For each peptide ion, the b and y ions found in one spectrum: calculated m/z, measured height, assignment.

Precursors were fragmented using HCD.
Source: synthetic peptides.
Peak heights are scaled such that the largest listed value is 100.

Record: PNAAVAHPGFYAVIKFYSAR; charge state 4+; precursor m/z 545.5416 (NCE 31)
mz[175.1190] = 30 [y1]
mz[212.1030] = 36 [b2]
mz[283.1401] = 26 [b3]
mz[333.1881] = 15 [y3]
mz[354.1772] = 11 [b4]
mz[386.2110] = 16 [y6^2]
mz[408.2116] = 6 [b9^2]
mz[453.2456] = 11 [b5]
mz[496.2514] = 36 [y4]
mz[506.9417] = 25 [y13^3]
mz[563.2775] = 18 [b11^2]
mz[576.3070] = 7 [y15^3]
mz[598.7960] = 15 [b12^2]
mz[609.3298] = 14 [y16^3]
mz[609.3375] = 14 [y10^2]
mz[643.3198] = 100 [y5]
mz[645.3369] = 8 [b18^3]
mz[648.3302] = 15 [b13^2]
mz[661.3416] = 9 [b7]
mz[711.3824] = 20 [y12^2]
mz[758.3944] = 10 [b8]
mz[759.9088] = 52 [y13^2]
mz[771.4148] = 45 [y6]
mz[884.4988] = 27 [y7]
mz[983.5673] = 11 [y8]

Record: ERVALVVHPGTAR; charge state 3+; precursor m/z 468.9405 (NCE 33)
mz[175.1190] = 6 [y1]
mz[251.1426] = 19 [y5^2]
mz[286.1510] = 1 [b2]
mz[319.6721] = 8 [y6^2]
mz[334.7081] = 1 [b6^2]
mz[347.2037] = 1 [y3]
mz[369.2063] = 1 [y7^2]
mz[404.2252] = 13 [y4]
mz[452.7718] = 4 [b8^2]
mz[456.2565] = 3 [b4]
mz[501.2780] = 100 [y5]
mz[510.8011] = 1 [y10^2]
mz[569.3406] = 13 [b5]
mz[638.3369] = 10 [y6]
mz[668.4090] = 35 [b6]
mz[737.4053] = 3 [y7]
mz[767.4774] = 53 [b7]
mz[836.4737] = 1 [y8]
mz[904.5363] = 6 [b8]

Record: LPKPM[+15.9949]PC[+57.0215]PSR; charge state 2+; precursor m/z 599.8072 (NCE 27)
mz[175.1190] = 25 [y1]
mz[211.1441] = 17 [b2]
mz[339.2391] = 33 [b3]
mz[430.6913] = 27 [y7^2]
mz[494.7388] = 88 [y8^2]
mz[543.2651] = 57 [y9^2]
mz[860.3753] = 100 [y7]
mz[988.4703] = 11 [y8]

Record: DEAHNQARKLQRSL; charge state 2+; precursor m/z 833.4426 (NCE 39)
mz[110.0706] = 100 [Imm-H]
mz[219.1339] = 10 [y2]
mz[245.0768] = 28 [b2]
mz[375.2350] = 12 [y3]
mz[453.1729] = 25 [b4]
mz[503.2936] = 18 [y4]
mz[567.2158] = 15 [b5]
mz[616.3777] = 12 [y5]
mz[675.8893] = 11 [y11^2]
mz[711.4078] = 50 [y12^2]
mz[724.3793] = 17 [b12^2]
mz[775.9291] = 63 [y13^2]

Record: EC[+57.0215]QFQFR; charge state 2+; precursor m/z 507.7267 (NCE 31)
mz[175.1190] = 44 [y1]
mz[290.0805] = 12 [b2]
mz[322.1874] = 45 [y2]
mz[443.2054] = 11 [y6^2]
mz[450.2459] = 56 [y3]
mz[597.3143] = 100 [y4]
mz[725.3729] = 75 [y5]

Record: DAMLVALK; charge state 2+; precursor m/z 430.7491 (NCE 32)
mz[147.1128] = 32 [y1]
mz[187.0713] = 32 [b2]
mz[260.1969] = 32 [y2]
mz[318.1118] = 12 [b3]
mz[331.2340] = 38 [y3]
mz[430.3024] = 100 [y4]
mz[543.3865] = 55 [y5]
mz[674.4269] = 45 [y6]
mz[714.3855] = 2 [b7]
mz[745.4641] = 2 [y7]

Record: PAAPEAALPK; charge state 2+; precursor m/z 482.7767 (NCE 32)
mz[147.1128] = 11 [y1]
mz[169.0972] = 100 [b2]
mz[240.1343] = 59 [b3]
mz[244.1656] = 65 [y2]
mz[337.1870] = 2 [b4]
mz[357.2496] = 11 [y3]
mz[363.2133] = 27 [y7^2]
mz[398.7318] = 6 [y8^2]
mz[428.2867] = 2 [y4]
mz[466.2296] = 5 [b5]
mz[499.3239] = 8 [y5]
mz[537.2667] = 6 [b6]
mz[608.3038] = 16 [b7]
mz[628.3665] = 6 [y6]
mz[721.3879] = 6 [b8]
mz[725.4192] = 69 [y7]
mz[796.4564] = 40 [y8]
mz[867.4935] = 33 [y9]